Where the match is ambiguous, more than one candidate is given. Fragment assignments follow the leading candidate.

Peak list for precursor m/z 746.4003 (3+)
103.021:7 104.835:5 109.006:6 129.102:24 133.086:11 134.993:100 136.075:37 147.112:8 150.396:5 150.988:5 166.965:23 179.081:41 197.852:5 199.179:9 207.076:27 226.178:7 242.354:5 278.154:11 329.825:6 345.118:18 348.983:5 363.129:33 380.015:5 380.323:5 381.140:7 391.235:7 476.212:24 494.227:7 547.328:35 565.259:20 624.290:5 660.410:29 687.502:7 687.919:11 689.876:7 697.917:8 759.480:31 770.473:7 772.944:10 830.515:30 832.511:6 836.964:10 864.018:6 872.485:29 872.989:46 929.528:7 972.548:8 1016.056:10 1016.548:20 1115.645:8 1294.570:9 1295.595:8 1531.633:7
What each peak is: y18++ iso1 = 872.989; a1 = 179.081; Y immonium = 136.075; y5 = 547.328; b3-H2O = 363.129; y7 = 759.480; y8 = 830.515; y18++ = 872.485; y6 = 660.410; b1 = 207.076; y1-H2O = 129.102; b4-H2O = 476.212; b5 = 565.259; y2 = 278.154; y21++ = 1016.056; y17++ = 836.964; b13 = 1294.570; y1 = 147.112; y20++ = 972.548; y11 = 1115.645; b4 = 494.227; b3 = 381.140; y3 = 391.235
Proposed peptide: (carb)-YSSLAEAASKADGLAVIGVLMK
Assignment confidence: 99%
Modifications: carbamylation on the N-terminus; Formula: C98H165N25O32S; Theoretical neutral mass: 2236.1773 Da; Error: +0.8 ppm; Bonds covered: 14 of 21; From protein: Carbonic anhydrase 1 (CA1, P00915); Residues: 129-150; Species: Homo sapiens; Precursor neutral mass: 2236.179 Da

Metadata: The sample was taken from Homo sapiens. Deep proteome mapping of normal healthy human ureter tissue. Whole-tissue protein extract was prefractionated by OFFGel isoelectric focusing into 12 fractions, each digested and analysed separately, and the resulting proteome was compared qualitatively with urine, urinary exosome, kidney, bladder and prostate databases. enzyme=trypsin. Fragmentation by HCD.